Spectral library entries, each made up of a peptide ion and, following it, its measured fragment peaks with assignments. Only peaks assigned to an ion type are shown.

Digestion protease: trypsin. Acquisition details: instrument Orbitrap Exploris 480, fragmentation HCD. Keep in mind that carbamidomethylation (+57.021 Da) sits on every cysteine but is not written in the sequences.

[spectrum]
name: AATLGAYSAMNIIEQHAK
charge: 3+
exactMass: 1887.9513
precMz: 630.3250
# Mass,rel. int.,assignment
110.071,282,Imm-H
115.087,271,a2
129.102,441,y1-H2O
130.086,112,y1-NH3
136.076,999,Imm-Y
143.081,247,b2
147.113,211,y1
200.140,113,y2-H2O
201.124,151,y2-NH3
218.151,94,y2
226.119,299,b3-H2O
242.150,200,internal LGA
244.130,293,b3
272.160,72,internal TLG
292.129,58,internal GAY
339.203,69,b4-H2O
341.219,58,internal NII
355.210,164,y3
483.268,130,y4
612.310,321,y5
621.321,60,y11²⁺
725.394,467,y6
788.388,83,b9-H2O
838.481,172,y7
952.521,308,y8
1083.560,232,y9
1154.599,143,y10
1241.633,179,y11
Match probability: 99%

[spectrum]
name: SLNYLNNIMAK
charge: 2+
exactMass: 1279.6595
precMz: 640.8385
# Mass,rel. int.,assignment
129.102,648,y1-H2O
130.086,191,y1-NH3
136.076,943,Imm-Y
147.113,348,y1
173.128,742,a2
183.113,100,b2-H2O
200.139,87,y2-H2O
201.123,999,b2
218.150,79,y2
315.167,94,b3
349.191,110,y3
690.360,187,y6
803.446,212,y7
966.510,115,y8
1080.552,116,y9
Match probability: 99%

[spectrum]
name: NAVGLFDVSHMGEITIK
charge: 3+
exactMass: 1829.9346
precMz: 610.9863
# Mass,rel. int.,assignment
110.071,88,Imm-H
120.081,450,Imm-F
129.102,167,y1-H2O
130.086,177,y1-NH3
143.118,240,internal AV-CO
147.113,338,y1
157.097,37,internal VG
158.092,999,a2
169.062,39,b2-NH3
171.113,166,internal AV
186.087,759,b2
187.108,34,internal VS
225.099,31,internal SH
233.165,53,internal LF-CO
260.197,152,y2
261.160,42,internal LF
263.103,93,internal FD
267.148,93,b3-H2O
268.130,113,b3-NH3
270.182,74,internal VGL
285.156,362,b3
318.182,37,internal GLF
342.177,33,b4
356.138,30,internal SHM
361.245,140,y3
376.186,61,internal LFD
433.209,137,internal GLFD
464.750,90,y8²⁺
474.329,93,y4
508.266,101,y9²⁺
557.799,88,y10²⁺
585.300,45,b6-NH3
615.314,114,y11²⁺
660.392,232,y6
688.847,228,y12²⁺
699.346,98,b7-H2O
745.389,45,y13²⁺
745.892,62,y13²⁺ M+1
773.900,286,y14²⁺
774.400,313,y7-NH3
791.433,261,y7
823.434,91,y15²⁺
928.493,216,y8
1015.523,370,y9
1114.595,90,y10
1211.612,27,y11-H2O
1229.619,167,y11
1376.686,70,y12
Match probability: 99%